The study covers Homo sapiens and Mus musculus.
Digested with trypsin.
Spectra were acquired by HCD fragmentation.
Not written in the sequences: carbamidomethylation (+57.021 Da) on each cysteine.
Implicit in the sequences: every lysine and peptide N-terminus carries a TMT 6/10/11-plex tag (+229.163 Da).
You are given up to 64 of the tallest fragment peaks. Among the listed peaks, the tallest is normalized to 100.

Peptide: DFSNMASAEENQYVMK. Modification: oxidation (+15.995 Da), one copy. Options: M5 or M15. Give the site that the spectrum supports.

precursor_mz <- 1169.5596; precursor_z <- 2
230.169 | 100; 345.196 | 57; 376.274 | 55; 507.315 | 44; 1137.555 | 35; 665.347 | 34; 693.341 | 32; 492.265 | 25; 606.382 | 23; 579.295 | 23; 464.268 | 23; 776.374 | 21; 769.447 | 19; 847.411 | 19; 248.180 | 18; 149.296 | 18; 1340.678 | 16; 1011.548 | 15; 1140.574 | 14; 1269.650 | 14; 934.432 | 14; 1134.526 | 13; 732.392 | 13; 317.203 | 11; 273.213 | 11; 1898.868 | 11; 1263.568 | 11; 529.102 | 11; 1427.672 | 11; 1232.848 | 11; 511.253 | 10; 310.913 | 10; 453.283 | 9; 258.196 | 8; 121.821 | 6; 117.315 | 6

On the basis of y2 at 507.315, y3 at 606.382 and y4 at 769.447, the site that fits is M5, not M15. Site: M5. Peptide: DFSNM[Oxidation]ASAEENQYVMK.

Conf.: 99%
Ion assignments: 230.169 is intact tag; 317.203 is a1; 345.196 is b1; 376.274 is y1; 464.268 is a2; 492.265 is b2; 507.315 is y2; 579.295 is b3; 606.382 is y3; 665.347 is a4; 693.341 is b4; 769.447 is y4; 776.374 is b5-CH4SO; 847.411 is b6-CH4SO; 1011.548 is y6; 1134.526 is b9-CH4SO; 1137.555 is precursor-CH4SO++; 1263.568 is b10-CH4SO; 1340.678 is y9